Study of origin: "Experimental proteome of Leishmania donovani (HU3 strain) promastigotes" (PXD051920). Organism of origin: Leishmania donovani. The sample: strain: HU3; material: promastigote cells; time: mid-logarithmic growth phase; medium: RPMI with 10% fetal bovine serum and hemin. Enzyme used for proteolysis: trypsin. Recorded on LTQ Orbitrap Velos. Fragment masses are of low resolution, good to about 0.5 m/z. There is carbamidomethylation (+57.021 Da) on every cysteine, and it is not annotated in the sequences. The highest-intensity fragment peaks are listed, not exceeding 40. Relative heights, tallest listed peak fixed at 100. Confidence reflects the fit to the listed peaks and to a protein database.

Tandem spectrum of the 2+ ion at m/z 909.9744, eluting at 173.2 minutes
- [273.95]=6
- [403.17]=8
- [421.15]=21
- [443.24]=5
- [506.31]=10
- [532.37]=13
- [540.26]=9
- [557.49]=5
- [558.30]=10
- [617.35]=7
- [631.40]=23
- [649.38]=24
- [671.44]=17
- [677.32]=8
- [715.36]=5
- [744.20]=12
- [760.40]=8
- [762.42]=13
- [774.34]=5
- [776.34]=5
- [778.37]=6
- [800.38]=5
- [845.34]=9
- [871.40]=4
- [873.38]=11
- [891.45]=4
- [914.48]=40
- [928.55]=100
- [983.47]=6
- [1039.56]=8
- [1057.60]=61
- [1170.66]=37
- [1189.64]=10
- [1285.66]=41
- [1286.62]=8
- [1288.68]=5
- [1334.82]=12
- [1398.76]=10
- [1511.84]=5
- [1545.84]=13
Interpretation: CIFLDLEPTVVDE[Methyl]VR (prob. 60%); alternatively CIFLDLEPTVVD[Methyl]EVR (prob. 25%)
Marked peaks (best match): 532.37 -> y4, 631.40 -> y5, 928.55 -> y8, 1057.60 -> y9, 1170.66 -> y10, 1285.66 -> y11, 1398.76 -> y12, 1545.84 -> y13, 421.15 -> b3, 649.38 -> b5, 762.42 -> b6, 891.45 -> b7, 1039.56 -> y9-H2O, 403.17 -> b3-H2O, 873.38 -> b7-H2O, 506.31 -> a4, 1286.62 -> y11 isotope